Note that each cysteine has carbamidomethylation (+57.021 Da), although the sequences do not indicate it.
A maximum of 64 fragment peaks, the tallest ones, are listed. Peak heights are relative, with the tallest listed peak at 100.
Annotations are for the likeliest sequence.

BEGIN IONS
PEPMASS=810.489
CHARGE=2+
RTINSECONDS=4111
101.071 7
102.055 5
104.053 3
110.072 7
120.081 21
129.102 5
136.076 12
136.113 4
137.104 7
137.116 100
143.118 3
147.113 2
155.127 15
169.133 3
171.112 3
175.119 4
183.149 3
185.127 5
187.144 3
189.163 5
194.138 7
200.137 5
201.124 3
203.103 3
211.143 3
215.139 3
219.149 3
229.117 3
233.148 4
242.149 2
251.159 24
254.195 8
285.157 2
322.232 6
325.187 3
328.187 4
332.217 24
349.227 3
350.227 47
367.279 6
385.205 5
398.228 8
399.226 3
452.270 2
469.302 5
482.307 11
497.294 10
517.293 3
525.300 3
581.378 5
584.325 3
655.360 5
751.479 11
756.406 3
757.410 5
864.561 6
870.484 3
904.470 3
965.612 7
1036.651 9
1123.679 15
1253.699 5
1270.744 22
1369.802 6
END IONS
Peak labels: 120.081 Imm-F, 137.116 y1-H2O, 143.118 int LG-CO, 155.127 y1, 171.112 int LG, 187.144 int TL-CO, 194.138 int GK[Label:13C(6)15N(2)], 201.124 int DI-CO, 215.139 int TL, 229.117 int DI, 233.148 b3-H2O, 251.159 b3, 254.195 y2, 322.232 a4, 328.187 int LVD, 332.217 b4-H2O, 350.227 b4, 367.279 y3, 385.205 int GLVD, 469.302 a5, 482.307 y4, 497.294 b5, 581.378 y5, 584.325 b6, 655.360 b7, 751.479 y7, 756.406 b8, 864.561 y8, 965.612 y9, 1036.651 y10, 1123.679 y11, 1253.699 b13, 1270.744 y12, 1369.802 y13
Candidate: GGK[Label:13C(6)15N(2)]VFSATLGLVDIVK[Label:13C(6)15N(2)] (99%)
Mods: a heavy SILAC label on K3 and a heavy SILAC label on K16
Elemental formula: C62[13C]12H126N14[15N]4O21
Backbone bonds with an ion: 12 of 15
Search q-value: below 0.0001
Residues whose order the peaks leave open: G1-K3, G10-L11

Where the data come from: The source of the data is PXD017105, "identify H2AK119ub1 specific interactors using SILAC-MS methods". Source organism: Homo sapiens. SILAC-labelled 293T nuclear extract; pull-down with biotinylated H2A or H2AK119ub1 mononucleosomes on streptavidin beads; light and heavy eluates combined, in-gel digested; nano-LC-MS/MS on Easy nLC 1000 with Q Exactive. Sample details: strain: HEK293T; material: nuclear extract pull-down; extract: mononucleosome pull-down, in-gel digest; bait: H2AK119ub1 mononucleosome and unmodified H2A mononucleosome mixed. The digesting enzyme was trypsin. MS2 spectra: HCD, acquired on Q Exactive.